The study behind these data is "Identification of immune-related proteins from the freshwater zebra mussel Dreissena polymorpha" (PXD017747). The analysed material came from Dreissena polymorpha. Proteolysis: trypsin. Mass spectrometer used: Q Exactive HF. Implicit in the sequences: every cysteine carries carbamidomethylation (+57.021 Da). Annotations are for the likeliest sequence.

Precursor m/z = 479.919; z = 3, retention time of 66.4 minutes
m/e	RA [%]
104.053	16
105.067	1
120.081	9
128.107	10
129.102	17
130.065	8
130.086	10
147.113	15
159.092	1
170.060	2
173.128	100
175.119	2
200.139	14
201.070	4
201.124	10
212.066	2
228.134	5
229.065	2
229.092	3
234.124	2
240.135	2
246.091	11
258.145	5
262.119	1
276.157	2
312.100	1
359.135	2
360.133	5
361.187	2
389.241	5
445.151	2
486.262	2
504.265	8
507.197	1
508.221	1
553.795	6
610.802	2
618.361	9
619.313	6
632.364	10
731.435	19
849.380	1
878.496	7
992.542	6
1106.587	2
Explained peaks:
m/z 173.13: a(2)
m/z 731.44: y(6)
m/z 129.10: y(1)-H2O
m/z 104.05: imm M
m/z 147.11: y(1)
m/z 246.09: int MN
m/z 201.12: b(2)
m/z 130.09: y(1)-NH3
m/z 632.36: y(5)
m/z 120.08: imm F
m/z 504.27: y(4)
m/z 878.50: y(7)
m/z 992.54: y(8)
m/z 619.31: y(10)^2+
m/z 553.80: y(9)^2+
m/z 360.13: int MNN
m/z 258.15: y(2)-H2O
m/z 389.24: y(3)
m/z 229.09: int NN
m/z 1106.59: y(9)
m/z 276.16: y(2)
m/z 234.12: int NF-CO
m/z 361.19: int NFV
m/z 486.26: y(4)-H2O
m/z 610.80: y(10)-NH3^2+
m/z 262.12: int NF
Best candidate: SIMNNFVKDLEK
Confidence: confident
Mods: none
Chemical formula: C63H104N16O20S
Cleavages seen: 10 of 11
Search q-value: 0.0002
Source protein: Uncharacterized protein (DPMN_128618, A0A9D4H3H2)
Organism: Dreissena polymorpha
Neutral mass: 1436.735 Da
Order taken from the database: S1-I2